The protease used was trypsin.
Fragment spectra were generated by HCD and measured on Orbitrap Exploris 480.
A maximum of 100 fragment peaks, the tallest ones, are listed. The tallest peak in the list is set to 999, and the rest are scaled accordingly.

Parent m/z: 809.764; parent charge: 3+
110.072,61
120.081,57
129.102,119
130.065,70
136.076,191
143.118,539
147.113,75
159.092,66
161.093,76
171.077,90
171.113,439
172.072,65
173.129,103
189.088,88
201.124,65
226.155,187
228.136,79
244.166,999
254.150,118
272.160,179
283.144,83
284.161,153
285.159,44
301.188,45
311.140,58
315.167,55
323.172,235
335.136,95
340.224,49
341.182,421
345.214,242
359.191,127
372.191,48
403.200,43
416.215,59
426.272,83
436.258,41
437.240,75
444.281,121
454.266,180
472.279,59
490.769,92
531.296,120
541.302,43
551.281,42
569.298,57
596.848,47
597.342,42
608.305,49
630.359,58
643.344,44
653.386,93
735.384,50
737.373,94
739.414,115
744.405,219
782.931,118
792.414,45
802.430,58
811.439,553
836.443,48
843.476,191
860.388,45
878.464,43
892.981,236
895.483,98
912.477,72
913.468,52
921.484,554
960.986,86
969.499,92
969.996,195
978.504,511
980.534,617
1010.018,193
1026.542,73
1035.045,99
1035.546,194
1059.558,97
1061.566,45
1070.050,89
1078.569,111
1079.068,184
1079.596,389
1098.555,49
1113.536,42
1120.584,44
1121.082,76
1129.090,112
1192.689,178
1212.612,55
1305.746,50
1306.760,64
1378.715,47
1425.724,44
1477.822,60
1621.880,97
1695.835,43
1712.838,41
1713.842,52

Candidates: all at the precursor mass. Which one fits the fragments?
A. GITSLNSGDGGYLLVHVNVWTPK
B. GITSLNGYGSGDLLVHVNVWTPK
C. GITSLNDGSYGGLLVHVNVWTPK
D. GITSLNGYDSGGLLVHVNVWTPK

GITSLNGYGSGDLLVHVNVWTPK (B). In terms of matched b and y ions, the counts are 23 for A, 29 for B, 23 for C and 27 for D.

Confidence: 0.99
What each peak is: Imm-H = 110.072; y1-18 = 129.102; Imm-Y = 136.076; a2 = 143.118; y1 = 147.113; Imm-W = 159.092; int. TS-28 = 161.093; int. TS-18 = 171.077; b2 = 171.113; int. NG = 172.072; int. SL-28 = 173.129; int. TS = 189.088; int. SL = 201.124; y2-18 = 226.155; int. LN = 228.136; y2 = 244.166; b3-18 = 254.150; b3 = 272.160; int. SLN = 315.167; int. NGY = 335.136; b4-18 = 341.182; y3 = 345.214; b4 = 359.191; int. SLNG = 372.191; int. TSLN = 416.215; a5 = 444.281; b5-18 = 454.266; b5 = 472.279; y8(2+) = 490.769; y4 = 531.296; b6-17 = 569.298; y10(2+) = 596.848; y5 = 630.359; b7 = 643.344; y11(2+) = 653.386; y13(2+) = 739.414; y6 = 744.405; y14(2+) = 782.931; y15-18(2+) = 802.430; y15(2+) = 811.439; y7 = 843.476; y16(2+) = 892.981; y17-18(2+) = 912.477; y17(2+) = 921.484; y18-18(2+) = 969.499; y18-17(2+) = 969.996; y18(2+) = 978.504; y8 = 980.534; y19-17(2+) = 1026.542; y19(2+) = 1035.045; y19(2+) isotope = 1035.546; y20-17(2+) = 1070.050; y20(2+) = 1078.569; y20(2+) isotope = 1079.068; y9 = 1079.596; y21-17(2+) = 1120.584; y21-17(2+) isotope = 1121.082; y21(2+) = 1129.090; y10 = 1192.689; y13 = 1477.822; y15 = 1621.880